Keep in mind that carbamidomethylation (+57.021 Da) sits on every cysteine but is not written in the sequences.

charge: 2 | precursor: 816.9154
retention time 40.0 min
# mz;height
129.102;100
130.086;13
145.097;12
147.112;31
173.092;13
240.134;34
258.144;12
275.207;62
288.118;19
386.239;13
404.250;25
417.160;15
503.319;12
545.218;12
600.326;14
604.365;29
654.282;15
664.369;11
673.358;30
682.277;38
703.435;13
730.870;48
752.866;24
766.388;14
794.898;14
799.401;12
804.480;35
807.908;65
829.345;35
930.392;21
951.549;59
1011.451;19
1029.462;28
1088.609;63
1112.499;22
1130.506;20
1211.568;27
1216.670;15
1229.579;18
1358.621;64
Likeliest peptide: TADEQHFTVTVEKK
Assignment confidence: 0.99
Calculated mass: 1631.8155 Da | Precursor mass error: +0.5 ppm | Intensity explained: 95% | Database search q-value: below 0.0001 | From protein: Ribosome maturation factor RimP (rimP, A0A3E4IQB2) | Taxon: Bacteroides intestinalis | Order not fixed by the main ion series: none
Assigned peaks: {"129.102": "y1-H2O", "130.086": "y1-NH3", "145.097": "a2", "147.112": "y1", "173.092": "b2", "240.134": "int. EK-H2O", "258.144": "int. EK", "275.207": "y2", "288.118": "b3", "386.239": "y3-H2O", "404.250": "y3", "417.160": "b4", "503.319": "y4", "545.218": "b5", "600.326": "y10-NH3++", "604.365": "y5", "654.282": "a6", "673.358": "y11++", "682.277": "b6", "703.435": "y6", "730.870": "y12++", "766.388": "y13++", "804.480": "y7", "807.908": "precursor-H2O++", "829.345": "b7", "930.392": "b8", "951.549": "y8", "1011.451": "b9-H2O", "1029.462": "b9", "1088.609": "y9", "1112.499": "b10-H2O", "1130.506": "b10", "1211.568": "b11-H2O", "1216.670": "y10", "1229.579": "b11", "1358.621": "b12"}

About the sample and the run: The enzyme used for digestion was trypsin. The fragmentation method was HCD, and the measurements were made on Orbitrap Exploris 480.